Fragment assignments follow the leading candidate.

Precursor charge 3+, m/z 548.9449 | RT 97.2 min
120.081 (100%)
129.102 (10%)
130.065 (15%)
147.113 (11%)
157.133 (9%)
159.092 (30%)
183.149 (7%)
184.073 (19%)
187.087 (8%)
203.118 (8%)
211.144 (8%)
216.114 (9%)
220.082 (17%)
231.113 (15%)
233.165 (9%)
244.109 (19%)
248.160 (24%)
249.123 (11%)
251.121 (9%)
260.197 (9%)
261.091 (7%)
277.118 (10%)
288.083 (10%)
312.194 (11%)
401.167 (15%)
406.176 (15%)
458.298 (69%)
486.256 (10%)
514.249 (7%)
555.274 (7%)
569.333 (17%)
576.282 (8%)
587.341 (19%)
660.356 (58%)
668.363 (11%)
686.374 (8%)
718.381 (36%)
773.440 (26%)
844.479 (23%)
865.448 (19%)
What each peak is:
  120.08 Imm-F
  129.10 y1-H2O
  147.11 y1
  159.09 Imm-W
  183.15 internal PL-CO
  211.14 internal PL
  216.11 internal GW-CO
  244.11 internal GW
  248.16 y2
  249.12 a2
  261.09 internal ME
  277.12 b2
  312.19 internal PLT
  406.18 b3-H2O
  458.30 y4
  569.33 y5-H2O
  576.28 b5-H2O
  587.34 y5
  718.38 y6
  865.45 y7
Best hit: EFFLGWFMEPLTK
Match confidence: 0.99
Runners-up: none in contention
Calculated mass: 1643.8058 Da; Precursor mass error: +4.3 ppm; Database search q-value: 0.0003; Residues whose order the peaks leave open: E1-F2, F3-W6, P10-L11
Likely co-fragmented peptide: VGTLDSLLALGDDLLK, charge 3, m/z 548.32; its peaks: y2 260.20, b5 486.26, y6 660.36, b7 686.37, y7 773.44, y8 844.48

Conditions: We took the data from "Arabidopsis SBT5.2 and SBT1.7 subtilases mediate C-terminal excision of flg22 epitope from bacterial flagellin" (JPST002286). Recorded for this sample: organism: Arabidopsis thaliana; strain: Columbia; material: leaf apoplastic fluid; genotype: wild type; extract: Lys-C/trypsin digest. Peptides were generated by digestion with trypsin. Setup: Q Exactive, HCD.